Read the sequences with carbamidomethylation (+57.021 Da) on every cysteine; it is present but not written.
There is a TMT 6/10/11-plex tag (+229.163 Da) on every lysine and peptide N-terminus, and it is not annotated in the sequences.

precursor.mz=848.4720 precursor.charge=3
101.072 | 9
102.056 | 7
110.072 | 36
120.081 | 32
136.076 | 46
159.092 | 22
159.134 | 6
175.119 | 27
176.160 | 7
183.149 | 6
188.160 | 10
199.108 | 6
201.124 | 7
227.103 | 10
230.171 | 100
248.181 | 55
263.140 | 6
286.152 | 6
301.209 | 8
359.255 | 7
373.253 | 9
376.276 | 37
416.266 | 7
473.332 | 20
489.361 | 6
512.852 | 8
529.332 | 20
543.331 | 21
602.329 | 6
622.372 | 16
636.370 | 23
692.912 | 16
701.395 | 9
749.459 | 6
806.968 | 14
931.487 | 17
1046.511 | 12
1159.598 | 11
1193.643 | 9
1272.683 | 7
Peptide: ASKPGWWLLDTEVGEIQR
Posterior probability: 99%
Modifications: only the fixed ones
Intensity explained: 49%
Backbone bonds with an ion: 11 of 17
Protein match: Coagulation factor V (F5, Q28107)
Protein's organism: Bos taurus
Order not fixed by the main ion series: S2-K3, P4-W6, T11-E12, G14-E15, I16-Q17
What each peak is: 175.119: y1 +R | 416.266: y3 +IQ | 602.329: y5 +GE | 701.395: y6 +V | 931.487: y8 +TE | 1046.511: y9 +D | 1159.598: y10 +L | 1272.683: y11 +L | 301.209: b1 +A | 373.253: b3²⁺ +SK | 543.331: b6²⁺ +PGW | 636.370: b7²⁺ +W | 692.912: b8²⁺ +L | 749.459: b9²⁺ +L | 806.968: b10²⁺ +D | 286.152: y2-NH3 | 101.072: Imm-Q | 102.056: Imm-E | 159.092: Imm-W | 230.171: cleaved tag

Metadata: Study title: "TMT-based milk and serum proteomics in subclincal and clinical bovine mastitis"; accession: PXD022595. The sample material stems from Bos taurus. Recorded for this sample: material: serum. The proteins were cleaved with trypsin. MS instrument: Q Exactive.